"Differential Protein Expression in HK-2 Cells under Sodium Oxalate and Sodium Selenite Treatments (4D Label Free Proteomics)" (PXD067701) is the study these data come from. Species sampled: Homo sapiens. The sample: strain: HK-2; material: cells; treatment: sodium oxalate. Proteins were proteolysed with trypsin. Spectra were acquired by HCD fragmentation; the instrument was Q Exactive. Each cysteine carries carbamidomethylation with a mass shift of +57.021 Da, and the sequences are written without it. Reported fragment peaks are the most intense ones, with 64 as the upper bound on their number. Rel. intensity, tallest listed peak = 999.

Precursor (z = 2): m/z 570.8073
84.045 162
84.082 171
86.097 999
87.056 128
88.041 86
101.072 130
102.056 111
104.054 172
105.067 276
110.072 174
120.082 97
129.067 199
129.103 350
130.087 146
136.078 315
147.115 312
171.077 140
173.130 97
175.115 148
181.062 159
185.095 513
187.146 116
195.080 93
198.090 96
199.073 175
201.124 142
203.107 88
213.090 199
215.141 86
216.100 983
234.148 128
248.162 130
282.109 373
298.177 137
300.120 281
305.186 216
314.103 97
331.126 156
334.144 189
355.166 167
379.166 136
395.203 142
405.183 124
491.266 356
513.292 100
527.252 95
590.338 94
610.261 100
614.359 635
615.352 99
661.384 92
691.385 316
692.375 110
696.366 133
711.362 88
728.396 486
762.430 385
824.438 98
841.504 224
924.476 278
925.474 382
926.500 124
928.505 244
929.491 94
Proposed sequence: DPSLNPEQLK
ID confidence: very high, 99%
Elemental formula: C49H81N13O18 | Intensity explained: 42% | Cleavages seen: 6 of 9 | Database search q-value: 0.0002 | Protein match: Protein kinase C and casein kinase substrate in neurons protein 2 (PACSIN2, Q9UNF0) | Peptide ends: one end was not made by the enzyme | Residues whose order the peaks leave open: P6-L9
Annotation: 147.115 -> y1; 614.359 -> y5; 728.396 -> y6; 513.292 -> y9++; 213.090 -> b2; 300.120 -> b3; 527.252 -> b5; 129.103 -> y1-H2O; 130.087 -> y1-NH3; 195.080 -> b2-H2O; 282.109 -> b3-H2O; 395.203 -> b4-H2O; 88.041 -> a1; 185.095 -> a2; 355.166 -> PEQ internal; 84.045 -> immonium E-H2O; 84.082 -> immonium K-NH3; 86.097 -> immonium L/I; 87.056 -> immonium N; 101.072 -> immonium Q; 102.056 -> immonium E